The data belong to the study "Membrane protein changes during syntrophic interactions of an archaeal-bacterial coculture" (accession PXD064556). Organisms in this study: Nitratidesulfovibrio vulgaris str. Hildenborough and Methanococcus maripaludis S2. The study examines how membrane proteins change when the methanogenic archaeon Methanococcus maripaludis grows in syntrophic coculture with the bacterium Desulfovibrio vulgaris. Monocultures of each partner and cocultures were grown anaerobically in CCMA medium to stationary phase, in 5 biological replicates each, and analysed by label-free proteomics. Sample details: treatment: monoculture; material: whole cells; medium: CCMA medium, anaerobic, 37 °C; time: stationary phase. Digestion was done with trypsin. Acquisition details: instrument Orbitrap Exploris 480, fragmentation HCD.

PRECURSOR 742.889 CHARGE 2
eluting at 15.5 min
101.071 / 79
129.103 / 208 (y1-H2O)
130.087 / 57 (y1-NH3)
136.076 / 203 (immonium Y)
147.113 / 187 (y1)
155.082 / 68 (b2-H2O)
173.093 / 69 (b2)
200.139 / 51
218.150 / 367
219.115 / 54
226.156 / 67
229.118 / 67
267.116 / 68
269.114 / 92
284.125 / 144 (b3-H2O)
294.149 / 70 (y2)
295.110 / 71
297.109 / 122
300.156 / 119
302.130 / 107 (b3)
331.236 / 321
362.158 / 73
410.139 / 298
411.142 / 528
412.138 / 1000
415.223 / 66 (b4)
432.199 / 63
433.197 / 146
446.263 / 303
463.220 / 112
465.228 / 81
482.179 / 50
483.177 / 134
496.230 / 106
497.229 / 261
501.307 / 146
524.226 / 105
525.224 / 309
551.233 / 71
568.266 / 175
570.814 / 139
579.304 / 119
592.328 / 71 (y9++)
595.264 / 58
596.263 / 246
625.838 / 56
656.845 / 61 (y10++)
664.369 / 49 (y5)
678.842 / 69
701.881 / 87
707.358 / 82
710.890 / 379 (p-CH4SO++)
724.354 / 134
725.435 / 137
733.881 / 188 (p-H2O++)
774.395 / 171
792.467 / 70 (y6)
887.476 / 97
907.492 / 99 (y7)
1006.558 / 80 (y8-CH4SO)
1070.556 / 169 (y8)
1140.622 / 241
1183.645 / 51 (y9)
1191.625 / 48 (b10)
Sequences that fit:
- ATELYDKLKEM(+15.99)K, firm, 99%
Mods: oxidation on M11 | Calculated mass: 1483.7592 Da | Explained intensity: 26% | Backbone bonds with an ion: 8 of 11 | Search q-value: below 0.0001 | Source protein: Phosphoserine phosphatase (MMP0542, Q6LZT1) | Position in protein: 189-200 | Taxon: Methanococcus maripaludis | Measured neutral mass: 1483.763 Da